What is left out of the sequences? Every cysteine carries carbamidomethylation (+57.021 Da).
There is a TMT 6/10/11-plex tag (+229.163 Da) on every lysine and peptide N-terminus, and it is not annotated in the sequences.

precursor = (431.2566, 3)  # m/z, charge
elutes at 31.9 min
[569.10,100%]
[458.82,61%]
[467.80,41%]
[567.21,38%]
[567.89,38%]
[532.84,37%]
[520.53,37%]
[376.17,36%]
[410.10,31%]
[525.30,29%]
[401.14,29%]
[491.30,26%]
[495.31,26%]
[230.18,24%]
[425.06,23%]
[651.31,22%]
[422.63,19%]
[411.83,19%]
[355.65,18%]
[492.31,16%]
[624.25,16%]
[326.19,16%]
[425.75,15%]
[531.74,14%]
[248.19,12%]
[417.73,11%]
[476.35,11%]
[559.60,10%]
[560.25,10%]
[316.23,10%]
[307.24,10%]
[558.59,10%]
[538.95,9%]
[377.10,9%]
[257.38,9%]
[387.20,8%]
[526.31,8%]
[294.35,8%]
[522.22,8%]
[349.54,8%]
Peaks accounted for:
y1 +K: 376.17
y2 +D: 491.30
y3 +C: 651.31
b5 2+: 401.14
b6 2+ +D: 458.82
b3-NH3: 525.30
y1 isotope: 377.10
b3-NH3 isotope: 526.31
Peptide candidates:
- RGVVCDK (prob. 95%)
PTMs: only the fixed ones | Formula: C49[13C]8H100N14[15N]2O15S | Monoisotopic mass: 1290.7484 Da | Precursor error: -0.3 ppm | Intensity explained: 25% | Bond coverage: 3 of 6 | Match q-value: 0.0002 | Source protein: Kynureninase (KYNU, Q16719) | Measured neutral mass: 1290.748 Da | Order not fixed by the main ion series: R1-V4

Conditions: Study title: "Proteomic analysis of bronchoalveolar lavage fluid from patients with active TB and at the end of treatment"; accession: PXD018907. The biological material was derived from Homo sapiens. Sample details: material: bronchoalveolar lavage fluid supernatant; mixed groups: active TB pretreatment and end of treatment in one TMT set; extract: albumin and IgG depleted, C18 StageTip fractionated peptides; fraction: fraction 3. The peptides come from proteins digested with trypsin. Fragmentation was carried out by CID, with Orbitrap Fusion Lumos as the instrument. Fragment masses are of low resolution, good to about 0.5 m/z.